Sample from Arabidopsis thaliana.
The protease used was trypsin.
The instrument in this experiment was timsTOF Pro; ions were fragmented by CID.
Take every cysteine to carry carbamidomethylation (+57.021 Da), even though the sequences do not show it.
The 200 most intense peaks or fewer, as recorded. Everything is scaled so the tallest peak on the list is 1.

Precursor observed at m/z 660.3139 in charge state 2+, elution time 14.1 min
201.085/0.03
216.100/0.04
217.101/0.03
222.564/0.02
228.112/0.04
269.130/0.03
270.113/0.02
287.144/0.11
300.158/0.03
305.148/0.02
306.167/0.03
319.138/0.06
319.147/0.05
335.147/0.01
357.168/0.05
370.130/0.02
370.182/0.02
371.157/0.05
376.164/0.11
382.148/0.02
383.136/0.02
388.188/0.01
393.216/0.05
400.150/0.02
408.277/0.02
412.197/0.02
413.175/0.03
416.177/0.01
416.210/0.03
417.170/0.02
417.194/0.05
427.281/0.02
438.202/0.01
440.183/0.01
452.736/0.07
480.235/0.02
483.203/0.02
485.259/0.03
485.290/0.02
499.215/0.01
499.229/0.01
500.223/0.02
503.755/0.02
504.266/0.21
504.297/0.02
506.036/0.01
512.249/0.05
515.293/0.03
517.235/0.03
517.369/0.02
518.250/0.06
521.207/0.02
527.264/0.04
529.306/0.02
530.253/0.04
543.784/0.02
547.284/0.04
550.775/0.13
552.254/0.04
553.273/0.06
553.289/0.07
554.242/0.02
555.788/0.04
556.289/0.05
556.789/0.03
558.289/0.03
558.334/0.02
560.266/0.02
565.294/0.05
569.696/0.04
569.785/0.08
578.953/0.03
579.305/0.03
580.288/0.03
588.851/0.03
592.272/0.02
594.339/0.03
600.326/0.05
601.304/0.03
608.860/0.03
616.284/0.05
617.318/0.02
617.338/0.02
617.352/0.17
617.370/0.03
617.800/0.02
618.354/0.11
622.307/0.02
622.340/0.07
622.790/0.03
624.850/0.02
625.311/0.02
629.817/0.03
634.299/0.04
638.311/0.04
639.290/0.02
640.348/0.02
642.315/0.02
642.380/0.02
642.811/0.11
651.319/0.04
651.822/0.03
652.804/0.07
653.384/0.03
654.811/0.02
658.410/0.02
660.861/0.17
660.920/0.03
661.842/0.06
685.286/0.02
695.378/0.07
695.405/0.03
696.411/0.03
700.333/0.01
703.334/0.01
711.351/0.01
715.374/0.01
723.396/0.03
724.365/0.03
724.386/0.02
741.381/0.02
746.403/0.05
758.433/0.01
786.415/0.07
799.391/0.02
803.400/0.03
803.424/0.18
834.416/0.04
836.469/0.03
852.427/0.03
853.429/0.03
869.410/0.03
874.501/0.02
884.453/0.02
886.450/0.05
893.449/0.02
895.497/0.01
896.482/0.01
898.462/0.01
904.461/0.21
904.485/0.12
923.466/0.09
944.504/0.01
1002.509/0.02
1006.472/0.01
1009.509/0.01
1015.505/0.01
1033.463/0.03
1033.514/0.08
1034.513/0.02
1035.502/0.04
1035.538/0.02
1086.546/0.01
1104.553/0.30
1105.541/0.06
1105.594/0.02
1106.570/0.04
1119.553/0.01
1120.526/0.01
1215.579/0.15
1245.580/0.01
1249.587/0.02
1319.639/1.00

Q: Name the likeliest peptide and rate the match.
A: SQAETGEIKGHY
Probability correct: 99%

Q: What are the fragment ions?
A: prec (1319.639), y10 (1104.553), y8 (904.461), y4 (504.266), y5 (617.352), y11-NH3 (1215.579), b3 (287.144), y3 (376.164), y5 13C (618.354), b11 2+ (569.785), y9 (1033.514), y8 2+ (452.736), y2 (319.138), y6 (746.403), y5-NH3 (600.326), y8-H2O (886.450), b2 (216.100), prec-H2O 2+ (651.319), b3-H2O (269.130), b5 (517.235), prec-H2O 2+ 13C (651.822), int(GEI) (300.158), y7 (803.400), b7-H2O (685.286), b3-NH3 (270.113), y9 13C (1034.513), int(ETGE) (417.170), b4 (416.177), b5-H2O (499.215), y9-H2O (1015.505), y10-H2O (1086.546), a4 (388.188)

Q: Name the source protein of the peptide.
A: Ribulose bisphosphate carboxylase large chain (rbcL, O03042), residues 228 to 239.

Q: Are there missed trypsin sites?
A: Missed cleavage count: 1; located after K9.

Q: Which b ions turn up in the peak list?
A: b2, b3, b4, b5 and b11.